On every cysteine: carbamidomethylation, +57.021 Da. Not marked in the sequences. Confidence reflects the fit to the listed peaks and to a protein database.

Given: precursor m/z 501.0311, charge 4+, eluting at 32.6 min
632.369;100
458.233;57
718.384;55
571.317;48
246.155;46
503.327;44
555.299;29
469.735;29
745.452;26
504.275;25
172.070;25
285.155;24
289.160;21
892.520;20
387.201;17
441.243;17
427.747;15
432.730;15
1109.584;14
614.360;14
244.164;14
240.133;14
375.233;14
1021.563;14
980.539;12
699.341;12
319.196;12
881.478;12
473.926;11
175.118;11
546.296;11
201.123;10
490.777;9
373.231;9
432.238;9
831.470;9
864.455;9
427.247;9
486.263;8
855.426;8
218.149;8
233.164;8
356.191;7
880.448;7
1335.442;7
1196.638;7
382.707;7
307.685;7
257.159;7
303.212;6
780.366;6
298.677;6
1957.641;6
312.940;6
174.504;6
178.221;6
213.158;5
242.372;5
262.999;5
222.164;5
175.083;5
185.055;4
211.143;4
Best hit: KTAVSHSAVVEFIESLRK
Assignment confidence: 90%
Calculated mass: 2000.1055 Da; Share of listed intensity explained: 40%; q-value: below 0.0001; Species: Flavobacterium johnsoniae; Order taken from the database: K1-S7, A8-V9, S15-L16, R17-K18
Identified fragments:
632.37	y5
503.33	y4
555.30	b11++
745.45	y6
892.52	y7
441.24	b9++
432.73	b9-NH3++
1109.58	b11
614.36	y5-H2O
1021.56	y8
980.54	b10
881.48	b9
546.30	b11-H2O++
490.78	b10++
373.23	y6++
432.24	b9-H2O++
864.46	b9-NH3
486.26	internal ESLR
356.19	b7++
382.71	b8-H2O++
307.69	y5-H2O++
303.21	y2
Probably co-isolated: GNLFIPDAR/2 at m/z 501.77, with b2 172.07, y1 175.12, y2 246.16, b3 285.16, y4 458.23, y5 571.32, y6 718.38, y7 831.47

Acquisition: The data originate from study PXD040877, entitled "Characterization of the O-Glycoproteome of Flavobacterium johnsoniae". Species: Flavobacterium johnsoniae UW101. The sample: strain: UW101; material: soluble fraction; extract: SDS-PAGE gel bands, trypsin digest. Proteins were subjected to digestion with trypsin. Spectra were acquired on Orbitrap Fusion Lumos.